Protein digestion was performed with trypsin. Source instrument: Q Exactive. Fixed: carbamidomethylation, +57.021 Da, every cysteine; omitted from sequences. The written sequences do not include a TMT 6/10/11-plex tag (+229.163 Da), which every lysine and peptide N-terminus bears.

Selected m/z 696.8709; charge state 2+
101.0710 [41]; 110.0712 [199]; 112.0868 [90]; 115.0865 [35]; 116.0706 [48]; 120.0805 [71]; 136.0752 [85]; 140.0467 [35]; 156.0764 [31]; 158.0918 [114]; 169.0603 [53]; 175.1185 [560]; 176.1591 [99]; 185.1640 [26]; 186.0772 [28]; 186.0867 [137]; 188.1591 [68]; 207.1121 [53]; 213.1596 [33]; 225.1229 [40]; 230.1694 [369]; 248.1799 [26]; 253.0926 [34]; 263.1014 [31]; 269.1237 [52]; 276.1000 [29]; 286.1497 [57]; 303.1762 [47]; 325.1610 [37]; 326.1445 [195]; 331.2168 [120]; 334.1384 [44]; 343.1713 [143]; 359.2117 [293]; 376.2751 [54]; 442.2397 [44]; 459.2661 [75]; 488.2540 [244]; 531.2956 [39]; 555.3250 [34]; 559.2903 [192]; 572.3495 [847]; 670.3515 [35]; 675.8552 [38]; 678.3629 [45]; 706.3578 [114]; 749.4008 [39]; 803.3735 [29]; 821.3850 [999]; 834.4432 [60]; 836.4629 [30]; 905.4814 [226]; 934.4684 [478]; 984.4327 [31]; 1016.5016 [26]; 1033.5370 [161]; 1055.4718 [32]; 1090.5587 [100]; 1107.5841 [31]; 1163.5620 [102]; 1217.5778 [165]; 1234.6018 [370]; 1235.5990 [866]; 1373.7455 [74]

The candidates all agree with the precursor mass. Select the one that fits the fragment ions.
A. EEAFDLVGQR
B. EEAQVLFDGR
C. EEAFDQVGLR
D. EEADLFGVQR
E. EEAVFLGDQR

EEAFDLVGQR, listed as A. Counting the matched b and y ions gives 14 for A, 6 for B, 9 for C, 10 for D and 8 for E.

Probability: 99%
Peak identities: y1 175.1185, y2 303.1762, y4 459.2661, y5 572.3495, y7 834.4432, y8 905.4814, b1 359.2117, b2 488.2540, b3 559.2903, b4 706.3578, b5 821.3850, b6 934.4684, b7 1033.5370, b8 1090.5587, y1-NH3 158.0918, y2-NH3 286.1497, y3-NH3 343.1713, y4-NH3 442.2397, y5-NH3 555.3250, y6-NH3 670.3515, b5-H2O 803.3735, a1 331.2168, a3 531.2956, a4 678.3629, internal LV-CO 185.1640, internal GQ 186.0867, internal LV 213.1596, internal FD 263.1014, internal AFD 334.1384, Q immonium 101.0710, R-NH3 immonium 112.0868, F immonium 120.0805, cleaved tag 230.1694